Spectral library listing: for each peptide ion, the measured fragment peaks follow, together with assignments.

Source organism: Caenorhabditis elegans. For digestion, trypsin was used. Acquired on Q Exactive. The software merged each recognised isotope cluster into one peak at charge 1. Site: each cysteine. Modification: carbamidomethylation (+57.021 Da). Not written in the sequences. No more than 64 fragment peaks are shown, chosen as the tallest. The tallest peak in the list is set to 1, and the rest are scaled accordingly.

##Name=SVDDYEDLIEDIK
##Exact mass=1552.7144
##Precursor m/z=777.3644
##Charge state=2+
m/z          rel. int.    annotation
--------------------------------------
1367.64      0.22         y11
1252.59      0.04         y10
1137.57      0.13         y9
993.24       0.02
974.51       0.19         y8
972.45       0.02
845.46       0.17         y7
781.20       0.02
730.43       0.06         y6
638.20       0.02
617.35       0.06         y5
523.17       0.04         int DDYE
504.27       0.14         y4
455.25       0.02
408.14       0.03         int DYE
375.22       0.04         y3
324.81       0.02
324.10       0.03
302.13       0.08         b3
279.10       0.02         int DY
277.16       0.02
260.20       0.14         y2
215.10       0.02         int VD
187.11       0.32         b2
159.11       1.00         a2
159.09       0.02
152.06       0.04
147.11       0.11         y1
ID confidence: 99%